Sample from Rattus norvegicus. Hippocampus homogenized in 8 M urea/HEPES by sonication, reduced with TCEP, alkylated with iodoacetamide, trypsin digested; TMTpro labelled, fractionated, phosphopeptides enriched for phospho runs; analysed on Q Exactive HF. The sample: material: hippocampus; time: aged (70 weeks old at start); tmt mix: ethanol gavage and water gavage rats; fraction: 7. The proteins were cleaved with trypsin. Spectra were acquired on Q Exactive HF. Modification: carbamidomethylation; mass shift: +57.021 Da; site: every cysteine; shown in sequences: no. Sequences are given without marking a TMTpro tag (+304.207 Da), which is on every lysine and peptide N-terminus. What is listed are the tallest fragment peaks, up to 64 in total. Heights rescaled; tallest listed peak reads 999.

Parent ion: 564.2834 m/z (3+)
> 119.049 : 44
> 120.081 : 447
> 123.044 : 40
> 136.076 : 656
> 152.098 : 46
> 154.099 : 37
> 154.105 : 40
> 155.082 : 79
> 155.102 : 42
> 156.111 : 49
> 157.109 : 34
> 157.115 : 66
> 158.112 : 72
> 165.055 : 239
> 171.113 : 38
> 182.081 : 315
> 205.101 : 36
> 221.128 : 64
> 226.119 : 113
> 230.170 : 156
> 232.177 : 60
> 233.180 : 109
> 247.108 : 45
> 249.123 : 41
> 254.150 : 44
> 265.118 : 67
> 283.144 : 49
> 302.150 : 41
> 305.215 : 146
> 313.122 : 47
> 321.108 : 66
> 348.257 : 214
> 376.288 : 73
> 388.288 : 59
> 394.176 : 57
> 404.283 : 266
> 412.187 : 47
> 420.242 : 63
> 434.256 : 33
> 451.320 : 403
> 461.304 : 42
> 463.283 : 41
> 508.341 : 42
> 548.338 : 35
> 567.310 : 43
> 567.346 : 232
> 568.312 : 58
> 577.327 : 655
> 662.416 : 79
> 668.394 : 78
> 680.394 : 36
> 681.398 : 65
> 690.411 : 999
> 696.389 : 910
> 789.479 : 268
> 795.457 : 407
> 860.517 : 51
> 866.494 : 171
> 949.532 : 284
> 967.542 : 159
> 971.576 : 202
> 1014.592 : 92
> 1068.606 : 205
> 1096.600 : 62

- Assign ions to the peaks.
  182.08 = y1+ +Y, 313.12 = y2+ +M, 404.28 = b1+ +V, 567.35 = b2+ +Y, 696.39 = b3+ +E, 795.46 = b4+ +V, 866.49 = b5+ +A, 967.54 = b6+ +T, 949.53 = b6-H2O+, 1096.60 = b7-H2O+, 376.29 = a1+, 668.39 = a3+, 171.11 = int VA, 221.13 = int TF-CO, 247.11 = int YT-H2O, 249.12 = int TF, 265.12 = int YT, 394.18 = int TFY-H2O, 412.19 = int TFY, 120.08 = immonium F, 136.08 = immonium Y, 305.22 = intact tag

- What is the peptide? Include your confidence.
  VYEVATFYTMY
Estimated confidence: confident, 99%

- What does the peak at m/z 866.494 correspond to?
  The signal at m/z 866.494 corresponds to b5+, namely the first 5 residues (VYEVA), charge 1+.